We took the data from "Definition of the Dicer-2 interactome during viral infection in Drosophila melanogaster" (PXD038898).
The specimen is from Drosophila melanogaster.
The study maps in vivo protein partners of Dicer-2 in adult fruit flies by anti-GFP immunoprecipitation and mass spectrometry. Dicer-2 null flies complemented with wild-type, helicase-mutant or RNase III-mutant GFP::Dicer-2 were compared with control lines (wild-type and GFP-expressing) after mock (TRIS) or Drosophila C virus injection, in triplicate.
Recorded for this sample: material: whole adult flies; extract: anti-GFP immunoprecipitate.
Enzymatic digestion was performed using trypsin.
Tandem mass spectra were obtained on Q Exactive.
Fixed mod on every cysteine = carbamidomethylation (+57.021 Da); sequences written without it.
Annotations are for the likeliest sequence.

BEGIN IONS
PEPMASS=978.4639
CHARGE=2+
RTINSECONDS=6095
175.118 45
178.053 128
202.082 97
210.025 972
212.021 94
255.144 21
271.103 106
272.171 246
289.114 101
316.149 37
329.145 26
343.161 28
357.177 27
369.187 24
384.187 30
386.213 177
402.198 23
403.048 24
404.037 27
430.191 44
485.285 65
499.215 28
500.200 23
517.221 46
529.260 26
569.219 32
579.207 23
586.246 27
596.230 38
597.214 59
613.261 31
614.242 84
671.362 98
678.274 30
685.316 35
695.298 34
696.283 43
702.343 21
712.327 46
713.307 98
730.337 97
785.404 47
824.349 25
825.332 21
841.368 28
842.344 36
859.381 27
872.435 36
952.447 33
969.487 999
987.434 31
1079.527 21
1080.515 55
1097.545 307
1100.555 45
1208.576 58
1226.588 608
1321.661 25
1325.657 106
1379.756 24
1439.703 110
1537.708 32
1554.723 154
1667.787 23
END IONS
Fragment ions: 175.12 -> y1 +R, 272.17 -> y2 +P, 386.21 -> y3 +N, 485.29 -> y4 +V, 671.36 -> y5 +W, 785.40 -> y6 +N, 872.44 -> y7 +S, 969.49 -> y8 +P, 1097.55 -> y9 +Q, 1226.59 -> y10 +E, 1325.66 -> y11 +V, 1439.70 -> y12 +N, 1554.72 -> y13 +D, 202.08 -> b2 +SN, 289.11 -> b3 +S, 402.20 -> b4 +L, 517.22 -> b5 +D, 730.34 -> b7 +NV, 859.38 -> b8 +E, 987.43 -> b9 +Q, 255.14 -> y2-NH3, 369.19 -> y3-NH3, 1079.53 -> y9-H2O, 1080.52 -> y9-NH3, 1208.58 -> y10-H2O, 1537.71 -> y13-NH3, 271.10 -> b3-H2O, 384.19 -> b4-H2O, 499.22 -> b5-H2O, 500.20 -> b5-NH3, 613.26 -> b6-H2O, 614.24 -> b6-NH3, 712.33 -> b7-H2O, 713.31 -> b7-NH3, 841.37 -> b8-H2O, 842.34 -> b8-NH3, 702.34 -> a7, 316.15 -> int SLD, 329.15 -> int DNV, 343.16 -> int LDN, 357.18 -> int VEQ, 430.19 -> int NSLD
Peptide: SNSLDNVEQPSNWVNPR [near certain, 99%]
Modifications: none
Theoretical neutral mass: 1954.9133 Da
Mass error: -0.0 ppm
Bonds covered: 15 of 16
Neutral mass: 1954.913 Da
Order not fixed by the main ion series: S1-N2